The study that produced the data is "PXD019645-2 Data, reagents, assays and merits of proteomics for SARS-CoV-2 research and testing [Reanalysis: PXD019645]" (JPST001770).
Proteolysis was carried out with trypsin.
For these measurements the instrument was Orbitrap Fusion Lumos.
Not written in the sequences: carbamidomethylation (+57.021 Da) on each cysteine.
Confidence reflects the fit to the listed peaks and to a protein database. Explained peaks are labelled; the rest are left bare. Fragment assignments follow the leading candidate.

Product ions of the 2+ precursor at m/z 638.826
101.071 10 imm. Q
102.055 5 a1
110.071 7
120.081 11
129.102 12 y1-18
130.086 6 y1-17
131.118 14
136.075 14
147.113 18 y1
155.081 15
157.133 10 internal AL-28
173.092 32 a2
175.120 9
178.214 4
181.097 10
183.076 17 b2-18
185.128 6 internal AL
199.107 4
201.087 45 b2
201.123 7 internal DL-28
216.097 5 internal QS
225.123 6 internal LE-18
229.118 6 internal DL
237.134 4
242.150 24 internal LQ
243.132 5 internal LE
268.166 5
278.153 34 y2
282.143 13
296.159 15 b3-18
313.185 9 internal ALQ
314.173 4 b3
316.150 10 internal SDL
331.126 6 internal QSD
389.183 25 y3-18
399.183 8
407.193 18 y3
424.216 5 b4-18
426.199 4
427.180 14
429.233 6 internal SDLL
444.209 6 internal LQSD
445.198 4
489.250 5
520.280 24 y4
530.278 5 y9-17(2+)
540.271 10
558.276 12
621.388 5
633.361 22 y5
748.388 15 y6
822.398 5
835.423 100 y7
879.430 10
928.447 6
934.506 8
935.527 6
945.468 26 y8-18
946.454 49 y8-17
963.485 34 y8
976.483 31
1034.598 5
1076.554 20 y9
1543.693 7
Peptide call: EALQSDLLEMK (prob. 0.99)
Chemical formula: C54H93N13O20S | Explained intensity: 72% | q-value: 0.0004 | Neutral mass: 1275.637 Da | Residues whose order the peaks leave open: E1-A2